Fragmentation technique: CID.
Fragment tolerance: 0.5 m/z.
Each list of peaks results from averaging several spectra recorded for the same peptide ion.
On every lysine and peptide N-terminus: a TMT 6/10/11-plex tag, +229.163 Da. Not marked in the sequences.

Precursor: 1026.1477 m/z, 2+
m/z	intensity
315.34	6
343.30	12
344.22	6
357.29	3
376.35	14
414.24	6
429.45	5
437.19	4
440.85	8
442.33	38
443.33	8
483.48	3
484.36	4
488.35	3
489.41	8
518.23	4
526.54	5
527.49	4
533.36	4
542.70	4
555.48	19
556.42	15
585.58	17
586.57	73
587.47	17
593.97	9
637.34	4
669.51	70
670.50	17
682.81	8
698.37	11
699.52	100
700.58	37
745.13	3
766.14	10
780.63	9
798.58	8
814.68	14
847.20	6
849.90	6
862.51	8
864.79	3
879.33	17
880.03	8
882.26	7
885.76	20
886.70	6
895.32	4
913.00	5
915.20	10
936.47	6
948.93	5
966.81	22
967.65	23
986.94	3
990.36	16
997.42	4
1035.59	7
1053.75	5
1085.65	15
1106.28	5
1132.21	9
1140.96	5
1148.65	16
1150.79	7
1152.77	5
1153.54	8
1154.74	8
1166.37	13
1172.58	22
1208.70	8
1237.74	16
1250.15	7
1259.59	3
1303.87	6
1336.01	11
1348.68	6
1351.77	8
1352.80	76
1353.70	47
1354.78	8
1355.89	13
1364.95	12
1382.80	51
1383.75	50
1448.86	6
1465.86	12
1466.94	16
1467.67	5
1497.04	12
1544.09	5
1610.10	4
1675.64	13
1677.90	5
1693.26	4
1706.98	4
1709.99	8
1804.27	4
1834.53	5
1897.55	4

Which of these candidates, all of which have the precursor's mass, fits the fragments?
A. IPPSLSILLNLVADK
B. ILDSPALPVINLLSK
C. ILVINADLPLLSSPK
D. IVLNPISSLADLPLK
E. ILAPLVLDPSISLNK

D, sequence IVLNPISSLADLPLK. Matched b and y fragment ions: 3 for A, 5 for B, 8 for C, 24 for D and 6 for E.

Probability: 99%
Interpreted peaks: a1+ = 315.34; b1+ = 343.30; y1+ = 376.35; a2+ = 414.24; b2+ = 442.33; b2+ isotope = 443.33; y2+ = 489.41; b3+ = 555.48; y3+ = 586.57; y3+ isotope = 587.47; b4+ = 669.51; b4+ isotope = 670.50; y4+ = 699.52; y4+ isotope = 700.58; y5+ = 814.68; b6-NH3+ = 862.51; b6+ = 879.33; y6+ = 885.76; y6+ isotope = 886.70; b7+ = 966.81; b8-H2O+ = 1035.59; b8+ = 1053.75; y8+ = 1085.65; b9-H2O+ = 1148.65; y9+ = 1172.58; b10+ = 1237.74; b11+ = 1352.80; b11+ isotope = 1353.70; y11-H2O+ = 1364.95; y11+ = 1382.80; y11+ isotope = 1383.75; b12-NH3+ = 1448.86; b12+ = 1465.86; y12+ = 1497.04; y13+ = 1610.10